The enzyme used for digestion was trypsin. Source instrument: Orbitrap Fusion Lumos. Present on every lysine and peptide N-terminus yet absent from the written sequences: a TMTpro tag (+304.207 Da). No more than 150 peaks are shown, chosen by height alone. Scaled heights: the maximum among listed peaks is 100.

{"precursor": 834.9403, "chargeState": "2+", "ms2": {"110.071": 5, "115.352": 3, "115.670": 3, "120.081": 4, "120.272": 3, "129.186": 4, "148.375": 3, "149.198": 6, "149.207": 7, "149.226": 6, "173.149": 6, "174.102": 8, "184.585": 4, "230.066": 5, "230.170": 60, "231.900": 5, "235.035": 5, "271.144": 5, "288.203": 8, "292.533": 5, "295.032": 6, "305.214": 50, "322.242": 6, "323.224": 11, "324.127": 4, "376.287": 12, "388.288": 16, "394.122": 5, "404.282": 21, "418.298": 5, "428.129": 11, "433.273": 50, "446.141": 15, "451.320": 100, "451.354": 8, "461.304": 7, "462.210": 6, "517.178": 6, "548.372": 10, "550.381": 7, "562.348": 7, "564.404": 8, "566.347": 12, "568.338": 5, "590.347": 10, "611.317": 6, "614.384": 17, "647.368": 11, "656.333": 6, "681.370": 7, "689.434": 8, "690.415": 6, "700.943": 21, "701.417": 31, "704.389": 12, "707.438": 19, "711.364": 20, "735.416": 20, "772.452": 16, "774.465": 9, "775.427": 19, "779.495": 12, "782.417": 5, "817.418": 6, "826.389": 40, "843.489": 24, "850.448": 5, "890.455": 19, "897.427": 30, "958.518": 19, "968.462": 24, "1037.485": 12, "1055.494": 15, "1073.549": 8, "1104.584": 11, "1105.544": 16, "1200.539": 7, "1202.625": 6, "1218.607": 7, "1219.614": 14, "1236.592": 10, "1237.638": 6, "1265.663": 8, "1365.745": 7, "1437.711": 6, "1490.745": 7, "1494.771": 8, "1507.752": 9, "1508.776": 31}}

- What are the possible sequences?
  * QYDDAASYK [confident, 99%]

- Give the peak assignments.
  451.320 is y1+, 614.384 is y2+, 701.417 is y3+, 772.452 is y4+, 843.489 is y5+, 958.518 is y6+, 1073.549 is y7+, 433.273 is b1+, 711.364 is b3+, 826.389 is b4+, 897.427 is b5+, 968.462 is b6+, 1055.494 is b7+, 1218.607 is y8-H2O+, 1037.485 is b7-H2O+, 1200.539 is b8-H2O+, 568.338 is a2+, 394.122 is int(YDD), 305.214 is tag ion

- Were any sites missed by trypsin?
  Missed sites: 0.